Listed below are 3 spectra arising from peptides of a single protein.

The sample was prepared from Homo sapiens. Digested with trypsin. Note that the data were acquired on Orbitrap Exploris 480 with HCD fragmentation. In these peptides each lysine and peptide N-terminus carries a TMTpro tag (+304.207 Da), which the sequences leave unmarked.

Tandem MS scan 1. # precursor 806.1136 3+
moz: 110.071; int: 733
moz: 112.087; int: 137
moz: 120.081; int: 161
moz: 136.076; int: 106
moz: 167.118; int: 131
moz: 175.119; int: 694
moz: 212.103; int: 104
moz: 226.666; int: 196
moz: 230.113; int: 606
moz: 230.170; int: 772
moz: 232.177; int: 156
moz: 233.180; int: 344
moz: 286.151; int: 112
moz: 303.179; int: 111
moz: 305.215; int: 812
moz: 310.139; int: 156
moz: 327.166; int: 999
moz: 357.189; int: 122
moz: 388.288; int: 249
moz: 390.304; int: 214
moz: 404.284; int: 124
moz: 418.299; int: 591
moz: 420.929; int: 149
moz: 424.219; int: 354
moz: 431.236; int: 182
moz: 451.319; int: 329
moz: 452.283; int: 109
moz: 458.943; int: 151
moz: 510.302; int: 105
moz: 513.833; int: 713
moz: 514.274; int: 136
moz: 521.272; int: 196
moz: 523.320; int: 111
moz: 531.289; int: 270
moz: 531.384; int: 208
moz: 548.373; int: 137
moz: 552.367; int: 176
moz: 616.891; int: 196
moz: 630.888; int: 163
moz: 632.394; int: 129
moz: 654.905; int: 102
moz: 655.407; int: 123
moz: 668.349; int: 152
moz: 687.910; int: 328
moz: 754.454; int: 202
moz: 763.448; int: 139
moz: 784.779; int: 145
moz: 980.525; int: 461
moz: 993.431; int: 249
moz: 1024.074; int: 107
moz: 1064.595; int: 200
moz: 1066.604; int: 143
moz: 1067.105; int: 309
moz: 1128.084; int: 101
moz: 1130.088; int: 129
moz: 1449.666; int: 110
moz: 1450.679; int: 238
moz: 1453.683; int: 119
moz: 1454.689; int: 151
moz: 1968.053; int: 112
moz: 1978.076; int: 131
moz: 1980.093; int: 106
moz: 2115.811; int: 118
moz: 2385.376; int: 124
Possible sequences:
1. LLTEKDAQIAM[Oxidation]M[Oxidation]QQR (high, 99%)
Explained peaks: 112.087 (imm(R-NH3)); 175.119 (y1); 286.151 (y2-NH3); 303.179 (y2); 305.215 (whole tag); 390.304 (a1); 418.299 (b1); 431.236 (y3); 514.274 (y4-CH4SO); 531.384 (b2); 654.905 (b6^2); 655.407 (b6^2 M+1); 754.454 (b8^2); 784.779 (parent-CH4SO^3)

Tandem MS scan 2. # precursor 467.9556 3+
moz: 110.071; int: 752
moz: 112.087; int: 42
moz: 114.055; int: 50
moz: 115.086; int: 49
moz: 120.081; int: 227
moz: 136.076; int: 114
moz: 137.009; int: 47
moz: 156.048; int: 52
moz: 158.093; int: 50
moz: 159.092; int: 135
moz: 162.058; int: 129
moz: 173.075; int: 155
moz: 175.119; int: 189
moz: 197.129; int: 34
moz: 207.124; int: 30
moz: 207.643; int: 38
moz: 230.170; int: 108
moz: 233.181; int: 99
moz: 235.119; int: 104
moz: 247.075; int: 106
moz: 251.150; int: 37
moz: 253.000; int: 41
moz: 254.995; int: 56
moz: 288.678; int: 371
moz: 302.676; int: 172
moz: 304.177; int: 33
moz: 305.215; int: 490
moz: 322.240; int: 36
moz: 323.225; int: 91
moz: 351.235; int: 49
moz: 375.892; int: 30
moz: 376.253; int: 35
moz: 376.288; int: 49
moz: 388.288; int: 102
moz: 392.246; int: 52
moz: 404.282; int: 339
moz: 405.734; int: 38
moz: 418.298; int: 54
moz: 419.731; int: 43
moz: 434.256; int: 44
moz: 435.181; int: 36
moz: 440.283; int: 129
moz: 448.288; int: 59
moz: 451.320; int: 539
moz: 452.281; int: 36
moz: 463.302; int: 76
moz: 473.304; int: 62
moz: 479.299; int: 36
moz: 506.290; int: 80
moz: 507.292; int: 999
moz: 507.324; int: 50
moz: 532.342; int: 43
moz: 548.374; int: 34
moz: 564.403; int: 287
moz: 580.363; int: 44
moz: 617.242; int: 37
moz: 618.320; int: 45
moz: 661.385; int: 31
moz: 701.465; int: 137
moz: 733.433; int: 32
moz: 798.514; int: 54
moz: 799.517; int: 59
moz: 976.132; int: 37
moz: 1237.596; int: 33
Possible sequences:
1. VCPPHLK (high, 99%)
Explained peaks: 110.071 (imm(H)); 207.124 (internal-PH-CO); 235.119 (internal-PH); 251.150 (internal-HL); 305.215 (whole tag); 351.235 (y3^2); 376.288 (a1); 404.282 (b1); 419.731 (b5^2); 435.181 (internal-CPPH); 448.288 (y5^2); 451.320 (y1); 479.299 (a2); 507.292 (b2); 564.403 (y2); 701.465 (y3); 798.514 (y4)

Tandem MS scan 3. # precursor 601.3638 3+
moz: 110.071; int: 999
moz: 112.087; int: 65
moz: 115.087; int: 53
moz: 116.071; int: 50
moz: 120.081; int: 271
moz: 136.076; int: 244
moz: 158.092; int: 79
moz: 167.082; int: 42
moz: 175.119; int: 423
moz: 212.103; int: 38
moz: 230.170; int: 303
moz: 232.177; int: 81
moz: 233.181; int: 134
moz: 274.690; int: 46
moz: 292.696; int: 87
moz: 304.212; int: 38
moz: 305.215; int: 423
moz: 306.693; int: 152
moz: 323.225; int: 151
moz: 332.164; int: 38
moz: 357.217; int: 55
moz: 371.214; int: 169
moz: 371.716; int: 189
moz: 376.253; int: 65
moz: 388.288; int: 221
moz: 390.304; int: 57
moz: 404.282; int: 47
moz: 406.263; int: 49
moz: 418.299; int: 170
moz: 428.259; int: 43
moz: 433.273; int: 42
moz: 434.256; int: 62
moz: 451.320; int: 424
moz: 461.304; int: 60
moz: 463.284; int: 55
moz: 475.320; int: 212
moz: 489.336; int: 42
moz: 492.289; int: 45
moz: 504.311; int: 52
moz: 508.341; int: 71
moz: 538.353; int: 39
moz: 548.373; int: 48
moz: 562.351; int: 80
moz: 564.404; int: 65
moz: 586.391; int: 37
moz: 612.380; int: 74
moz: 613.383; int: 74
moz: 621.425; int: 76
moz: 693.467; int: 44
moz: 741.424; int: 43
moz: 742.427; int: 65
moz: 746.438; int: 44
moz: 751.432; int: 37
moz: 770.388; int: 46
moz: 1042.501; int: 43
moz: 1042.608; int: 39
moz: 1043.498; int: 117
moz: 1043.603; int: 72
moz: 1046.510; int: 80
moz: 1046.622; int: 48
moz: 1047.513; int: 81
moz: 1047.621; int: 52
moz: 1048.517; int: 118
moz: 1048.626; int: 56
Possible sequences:
1. LGHELQQAGLK (high, 99%)
Explained peaks: 110.071 (imm(H)); 305.215 (whole tag); 306.693 (b3^2); 371.214 (b4^2); 390.304 (a1); 418.299 (b1); 451.320 (y1); 475.320 (b2); 564.404 (y2); 612.380 (b3); 621.425 (y3); 741.424 (b4)

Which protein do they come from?
Nuclear mitotic apparatus protein 1 (NUMA1, Q14980).